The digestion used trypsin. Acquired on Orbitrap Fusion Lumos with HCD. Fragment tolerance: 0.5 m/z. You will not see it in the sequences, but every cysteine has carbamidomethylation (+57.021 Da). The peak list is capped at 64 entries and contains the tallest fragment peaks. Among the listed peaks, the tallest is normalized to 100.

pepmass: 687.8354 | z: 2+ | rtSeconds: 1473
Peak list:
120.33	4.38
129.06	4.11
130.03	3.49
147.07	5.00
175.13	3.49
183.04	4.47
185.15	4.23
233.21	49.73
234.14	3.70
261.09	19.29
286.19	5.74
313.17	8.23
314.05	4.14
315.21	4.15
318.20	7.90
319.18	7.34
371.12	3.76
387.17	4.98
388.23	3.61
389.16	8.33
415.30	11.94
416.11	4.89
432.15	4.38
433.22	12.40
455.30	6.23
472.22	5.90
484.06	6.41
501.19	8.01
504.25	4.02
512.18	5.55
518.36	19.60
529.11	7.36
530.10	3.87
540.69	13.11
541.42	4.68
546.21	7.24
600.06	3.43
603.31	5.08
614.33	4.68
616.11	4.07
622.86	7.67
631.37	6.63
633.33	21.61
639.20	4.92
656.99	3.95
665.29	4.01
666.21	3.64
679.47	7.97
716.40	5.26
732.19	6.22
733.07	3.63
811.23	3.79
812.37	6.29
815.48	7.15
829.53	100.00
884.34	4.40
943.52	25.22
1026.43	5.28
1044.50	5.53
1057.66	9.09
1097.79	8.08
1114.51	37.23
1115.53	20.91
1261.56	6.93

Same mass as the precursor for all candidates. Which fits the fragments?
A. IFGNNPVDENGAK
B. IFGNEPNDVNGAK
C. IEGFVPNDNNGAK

Answer: A
How many b and y ions does each candidate match? 18 for A, 13 for B and 8 for C.

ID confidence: 99%
Identified fragments: 129.06: y1-H2O | 147.07: y1 | 233.21: a2 | 261.09: b2 | 318.20: b3 | 371.12: y4-H2O | 389.16: y4 | 415.30: b4-NH3 or y8(2+) | 432.15: b4 | 472.22: y9(2+) | 501.19: y5-NH3 | 518.36: y5 | 546.21: b5 | 631.37: y12(2+) | 633.33: y6 | 812.37: y8-NH3 | 829.53: y8 | 943.52: y9 | 1057.66: y10 | 1114.51: y11 | 1115.53: y11+i | 1261.56: y12